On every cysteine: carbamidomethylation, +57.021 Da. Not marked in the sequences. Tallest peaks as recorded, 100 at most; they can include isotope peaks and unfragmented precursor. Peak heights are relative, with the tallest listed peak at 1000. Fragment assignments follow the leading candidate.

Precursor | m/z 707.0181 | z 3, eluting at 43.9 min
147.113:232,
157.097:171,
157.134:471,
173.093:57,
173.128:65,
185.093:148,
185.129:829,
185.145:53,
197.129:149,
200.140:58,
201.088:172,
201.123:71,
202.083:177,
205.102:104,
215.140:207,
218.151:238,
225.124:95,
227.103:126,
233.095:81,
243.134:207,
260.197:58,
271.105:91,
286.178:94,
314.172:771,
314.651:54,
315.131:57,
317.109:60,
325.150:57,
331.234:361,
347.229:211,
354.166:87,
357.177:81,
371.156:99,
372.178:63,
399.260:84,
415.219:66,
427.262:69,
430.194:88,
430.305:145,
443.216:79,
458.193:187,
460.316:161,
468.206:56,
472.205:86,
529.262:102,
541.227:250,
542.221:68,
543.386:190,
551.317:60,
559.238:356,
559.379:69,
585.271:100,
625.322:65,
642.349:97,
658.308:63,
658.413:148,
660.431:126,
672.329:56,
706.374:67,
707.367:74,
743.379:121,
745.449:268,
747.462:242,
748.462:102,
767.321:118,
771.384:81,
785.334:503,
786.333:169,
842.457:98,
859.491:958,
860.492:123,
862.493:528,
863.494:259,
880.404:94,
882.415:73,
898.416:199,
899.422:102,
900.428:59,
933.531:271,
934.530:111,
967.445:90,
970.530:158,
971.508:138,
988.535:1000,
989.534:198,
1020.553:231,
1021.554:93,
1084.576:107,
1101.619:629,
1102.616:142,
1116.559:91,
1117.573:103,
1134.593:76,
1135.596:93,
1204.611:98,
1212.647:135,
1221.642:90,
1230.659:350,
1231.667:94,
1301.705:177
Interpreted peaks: 147.113 -> y1 | 260.197 -> y2 | 347.229 -> y3 | 460.316 -> y4 | 559.379 -> y5 | 660.431 -> y6 | 747.462 -> y7 | 862.493 -> y8 | 933.531 -> y9 | 1020.553 -> y10 | 1134.593 -> y11 | 1221.642 -> y12 | 185.093 -> b2 | 458.193 -> b5 | 559.238 -> b6 | 785.334 -> b8 | 898.416 -> b9 | 1117.573 -> y11-17 | 1204.611 -> y12-17 | 325.150 -> b4-18 | 541.227 -> b6-18 | 767.321 -> b8-18 | 880.404 -> b9-18 | 967.445 -> b10-18 | 157.097 -> a2 | 430.194 -> a5 | 371.156 -> internal PSAD | 472.205 -> internal PSADT | 748.462 -> y7 13C | 786.333 -> b8 13C | 863.494 -> y8 13C | 899.422 -> b9 13C | 900.428 -> b9 13C2 | 934.530 -> y9 13C | 1021.554 -> y10 13C | 1135.596 -> y11 13C
First choice: SPSADTPEISNSADSTVLSLK - near certain
Chemical formula: C88H147N23O37
Mass error: -0.2 ppm
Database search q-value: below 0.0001
Source protein: Deoxyhypusine hydroxylase (LIA1, Q4HZ35)
Protein positions: 2-22
Apparently also in the isolation window: LAELENSDLVLAK/2 at m/z 707.89, with 185.129 -> b2 | 218.151 -> y2 | 314.172 -> b3 | 331.234 -> y3 | 430.305 -> y4 | 543.386 -> y5 | 658.413 -> y6 | 745.449 -> y7 | 859.491 -> y8 | 988.535 -> y9 | 1101.619 -> y10 | 1230.659 -> y11 | 1301.705 -> y12

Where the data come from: Source organism: Fusarium graminearum. The sample: extract: stress granule-enriched fraction. Digestion enzyme: trypsin. These spectra were measured on Q Exactive.